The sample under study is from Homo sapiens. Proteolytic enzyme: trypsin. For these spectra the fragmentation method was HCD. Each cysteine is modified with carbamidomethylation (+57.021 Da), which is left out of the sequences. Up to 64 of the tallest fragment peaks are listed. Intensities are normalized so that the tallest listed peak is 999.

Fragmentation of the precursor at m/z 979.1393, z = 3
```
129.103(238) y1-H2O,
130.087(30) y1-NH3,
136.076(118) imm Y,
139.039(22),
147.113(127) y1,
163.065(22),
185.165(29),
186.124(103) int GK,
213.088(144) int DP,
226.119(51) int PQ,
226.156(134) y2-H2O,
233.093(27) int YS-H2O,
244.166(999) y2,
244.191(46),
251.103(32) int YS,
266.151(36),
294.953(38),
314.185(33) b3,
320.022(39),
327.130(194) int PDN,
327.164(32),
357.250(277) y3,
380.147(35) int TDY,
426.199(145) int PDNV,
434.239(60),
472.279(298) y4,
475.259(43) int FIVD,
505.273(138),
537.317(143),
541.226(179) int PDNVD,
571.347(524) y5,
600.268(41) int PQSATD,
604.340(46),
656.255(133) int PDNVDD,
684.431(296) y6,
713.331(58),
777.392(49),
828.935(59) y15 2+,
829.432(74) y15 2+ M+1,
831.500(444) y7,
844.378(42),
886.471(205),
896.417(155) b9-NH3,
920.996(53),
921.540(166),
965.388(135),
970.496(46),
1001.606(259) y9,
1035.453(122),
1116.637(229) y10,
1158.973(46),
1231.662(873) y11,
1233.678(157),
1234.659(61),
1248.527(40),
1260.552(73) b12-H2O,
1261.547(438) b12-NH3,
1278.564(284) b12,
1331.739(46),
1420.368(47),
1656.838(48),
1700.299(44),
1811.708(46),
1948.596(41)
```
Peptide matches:
#1 QGKPQSATDYSDPDNVDDGLFIVDIPK with an M+1 precursor (confidence 0.90)
Elemental formula: C128H196N32O47; Calculated mass: 2933.3931 Da; Cleavages seen: 12 of 26